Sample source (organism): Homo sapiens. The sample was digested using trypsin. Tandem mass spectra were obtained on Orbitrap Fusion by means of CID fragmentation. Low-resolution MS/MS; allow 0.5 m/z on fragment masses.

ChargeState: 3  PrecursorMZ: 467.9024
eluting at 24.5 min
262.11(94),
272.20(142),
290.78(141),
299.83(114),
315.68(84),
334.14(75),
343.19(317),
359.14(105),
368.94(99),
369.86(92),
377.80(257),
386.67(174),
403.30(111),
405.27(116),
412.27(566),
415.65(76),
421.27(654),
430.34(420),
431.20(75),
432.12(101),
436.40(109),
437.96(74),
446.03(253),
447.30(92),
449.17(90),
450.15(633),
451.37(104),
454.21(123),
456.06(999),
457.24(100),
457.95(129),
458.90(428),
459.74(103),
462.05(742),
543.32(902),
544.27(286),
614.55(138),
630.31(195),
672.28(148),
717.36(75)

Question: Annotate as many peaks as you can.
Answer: y2 +SR at 262.11, y3 +P at 359.14, y5++ +PS at 272.20, y6 +S at 630.31, y6++ at 315.68, y7 +S at 717.36, b2 +(tmt)-SH at 454.21, b4++ +SG at 299.83, b5++ +S at 343.19, b6++ +S at 386.67, b7++ +S at 430.34, b11++ at 614.55, b5-H2O++ at 334.14, b6-H2O++ at 377.80, b7-H2O++ at 421.27, y5 or y11++ at 543.32, precursor-H2O+++ at 462.05

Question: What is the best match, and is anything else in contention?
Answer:
#1 (tmt)-SHSGSSSPSPSR	99%

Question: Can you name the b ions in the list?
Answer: b2, b4, b5, b6, b7 and b11.